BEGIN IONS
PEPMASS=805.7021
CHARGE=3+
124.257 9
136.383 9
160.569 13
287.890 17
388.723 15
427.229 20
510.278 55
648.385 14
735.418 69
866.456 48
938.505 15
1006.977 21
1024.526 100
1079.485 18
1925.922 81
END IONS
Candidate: SGGGGSSGGSGSRDDAVSAMSALFAAR, 0.60
Fragment ions: 1024.526 is y10+, 1925.922 is y20+, 735.418 is y7+, 866.456 is y8+, 1006.977 is y21++, 648.385 is y6+

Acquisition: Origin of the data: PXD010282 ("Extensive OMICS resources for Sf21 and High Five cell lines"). Organisms in this study: Spodoptera frugiperda and Trichoplusia ni. Sample conditions: strain: High Five; material: cells; extract: tryptic peptides, high pH reversed-phase prefractionated; method: MaxQuant Andromeda peak list, HCD FTMS. The peptides result from digestion with trypsin. Fragments with a clear isotope pattern were recalculated as singly charged ions.